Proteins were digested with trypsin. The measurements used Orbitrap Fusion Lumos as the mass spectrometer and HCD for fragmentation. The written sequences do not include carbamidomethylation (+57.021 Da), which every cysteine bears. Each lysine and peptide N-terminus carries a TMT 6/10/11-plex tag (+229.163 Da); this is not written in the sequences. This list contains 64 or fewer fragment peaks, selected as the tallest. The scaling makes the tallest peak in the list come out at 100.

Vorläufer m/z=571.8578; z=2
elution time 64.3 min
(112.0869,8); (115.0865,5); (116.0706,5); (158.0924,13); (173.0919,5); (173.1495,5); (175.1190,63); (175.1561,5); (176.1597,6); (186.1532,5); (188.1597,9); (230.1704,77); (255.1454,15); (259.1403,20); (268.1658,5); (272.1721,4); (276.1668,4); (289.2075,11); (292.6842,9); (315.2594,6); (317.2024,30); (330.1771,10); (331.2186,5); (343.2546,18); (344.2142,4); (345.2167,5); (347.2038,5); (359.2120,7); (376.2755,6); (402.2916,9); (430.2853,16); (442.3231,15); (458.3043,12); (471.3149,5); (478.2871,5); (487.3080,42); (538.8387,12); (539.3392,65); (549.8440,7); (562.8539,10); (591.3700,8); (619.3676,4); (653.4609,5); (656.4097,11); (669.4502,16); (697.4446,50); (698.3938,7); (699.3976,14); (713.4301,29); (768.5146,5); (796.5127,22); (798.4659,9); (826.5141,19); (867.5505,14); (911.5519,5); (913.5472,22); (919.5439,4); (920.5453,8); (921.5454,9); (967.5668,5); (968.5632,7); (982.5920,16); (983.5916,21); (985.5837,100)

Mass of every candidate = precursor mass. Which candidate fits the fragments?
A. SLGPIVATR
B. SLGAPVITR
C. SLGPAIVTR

Candidate A, SLGPIVATR.

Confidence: 99%
Fragment matches:
112.0869 → R-NH3 immonium
158.0924 → y1-NH3
175.1190 → y1
230.1704 → cleaved tag
259.1403 → y2-NH3
268.1658 → int LGP
276.1668 → y2
289.2075 → a1
317.2024 → b1
330.1771 → y3-NH3
347.2038 → y3
402.2916 → a2
430.2853 → b2
487.3080 → b3
562.8539 → p-H2O++
656.4097 → y6
669.4502 → a5
697.4446 → b5
713.4301 → y7
768.5146 → a6
796.5127 → b6
826.5141 → y8
867.5505 → b7